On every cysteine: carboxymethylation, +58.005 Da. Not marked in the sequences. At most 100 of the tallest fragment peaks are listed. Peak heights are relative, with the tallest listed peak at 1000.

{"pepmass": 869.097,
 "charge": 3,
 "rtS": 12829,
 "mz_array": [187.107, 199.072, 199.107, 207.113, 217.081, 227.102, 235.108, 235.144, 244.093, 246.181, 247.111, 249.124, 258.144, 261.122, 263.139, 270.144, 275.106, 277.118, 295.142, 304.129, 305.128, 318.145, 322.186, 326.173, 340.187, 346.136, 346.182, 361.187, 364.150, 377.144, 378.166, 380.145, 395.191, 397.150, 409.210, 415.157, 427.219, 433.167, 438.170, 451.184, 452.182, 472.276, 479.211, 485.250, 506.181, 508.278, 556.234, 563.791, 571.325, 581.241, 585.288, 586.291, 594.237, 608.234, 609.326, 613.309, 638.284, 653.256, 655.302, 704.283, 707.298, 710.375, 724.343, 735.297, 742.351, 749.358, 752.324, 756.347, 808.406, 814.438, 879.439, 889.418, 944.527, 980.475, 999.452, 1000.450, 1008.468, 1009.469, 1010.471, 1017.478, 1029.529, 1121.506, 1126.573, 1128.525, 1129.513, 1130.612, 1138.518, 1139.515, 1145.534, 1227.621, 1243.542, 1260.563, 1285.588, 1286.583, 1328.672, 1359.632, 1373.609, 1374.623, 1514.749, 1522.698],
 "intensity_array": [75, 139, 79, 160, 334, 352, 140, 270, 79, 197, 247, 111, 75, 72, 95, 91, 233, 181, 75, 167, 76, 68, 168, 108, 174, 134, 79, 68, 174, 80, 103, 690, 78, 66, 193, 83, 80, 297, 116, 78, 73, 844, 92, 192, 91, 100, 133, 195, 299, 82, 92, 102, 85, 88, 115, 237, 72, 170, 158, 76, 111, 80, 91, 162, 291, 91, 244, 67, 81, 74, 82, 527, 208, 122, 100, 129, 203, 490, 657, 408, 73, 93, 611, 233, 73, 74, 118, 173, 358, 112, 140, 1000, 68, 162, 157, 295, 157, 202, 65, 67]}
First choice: FEDNFVPEISVTTPSQNEVPEVK, probability 99%
PTMs: none; Theoretical neutral mass: 2604.2595 Da; Share of listed intensity explained: 23%; Cleavages seen: 10 of 22; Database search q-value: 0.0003; From protein: Amphiphysin (AMPH, A0A8I3W6J3); Residues: 324-346; Species: Callithrix jacchus; Precursor neutral mass: 2604.269 Da; Specificity: one end was not made by the enzyme
Annotated peaks:
246.18 → y(2)
249.12 → a(2)
277.12 → b(2)
326.17 → int VPE
340.19 → int PEI
361.19 → int NFV
364.15 → a(3)
377.14 → int DNF
427.22 → int PEIS
472.28 → y(4)
556.23 → int PSQNE
563.79 → y(10)^2
653.26 → b(5)
655.30 → int PSQNEV
735.30 → b(6)-NH3
752.32 → b(6)
814.44 → y(7)
1029.53 → y(9)
1126.57 → y(10)
1227.62 → y(11)
1328.67 → y(12)

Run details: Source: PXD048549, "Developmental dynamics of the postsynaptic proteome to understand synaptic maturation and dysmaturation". Species listed for the study: Callithrix jacchus and Mus musculus. Conditions of this sample: health: normal; time: adult; extract: postsynaptic density fraction. Enzymatic digestion was performed using trypsin. The instrument in this experiment was Q Exactive HF-X; ions were fragmented by HCD.